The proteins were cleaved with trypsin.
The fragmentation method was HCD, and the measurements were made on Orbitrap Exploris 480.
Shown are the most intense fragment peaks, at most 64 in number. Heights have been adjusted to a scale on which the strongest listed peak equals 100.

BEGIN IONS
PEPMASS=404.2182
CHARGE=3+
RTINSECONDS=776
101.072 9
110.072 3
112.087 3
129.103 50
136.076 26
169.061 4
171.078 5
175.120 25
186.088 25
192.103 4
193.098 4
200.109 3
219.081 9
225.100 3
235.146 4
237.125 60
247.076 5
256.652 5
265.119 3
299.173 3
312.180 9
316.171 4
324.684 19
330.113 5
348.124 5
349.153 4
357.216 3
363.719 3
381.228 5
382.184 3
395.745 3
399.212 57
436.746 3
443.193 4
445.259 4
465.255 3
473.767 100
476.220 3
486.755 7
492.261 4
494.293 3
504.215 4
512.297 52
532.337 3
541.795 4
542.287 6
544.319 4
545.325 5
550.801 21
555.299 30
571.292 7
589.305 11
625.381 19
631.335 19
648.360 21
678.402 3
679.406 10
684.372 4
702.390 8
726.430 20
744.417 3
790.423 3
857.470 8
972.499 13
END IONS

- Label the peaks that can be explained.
  473.767: y_8++, 237.125: a_2, 555.299: y_9++, 136.076: Y immonium, 186.088: internal GQ, 175.120: y_1, 648.360: y_5, 324.684: y_5++, 631.335: y_5-NH3, 101.072: Q immonium, 381.228: y_6++, 349.153: internal YGQ, 316.171: y_5-NH3++, 445.259: y_7++, 436.746: y_7-NH3++, 465.255: y_8-NH3++, 265.119: b_2, 299.173: internal GQI, 112.087: R-NH3 immonium, 744.417: y_6-NH3

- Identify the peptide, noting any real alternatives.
  TYGQIPGYRR
Confidence in the match: 99%

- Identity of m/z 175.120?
  m/z 175.120, ion y_1, the last residue (R), charge 1+.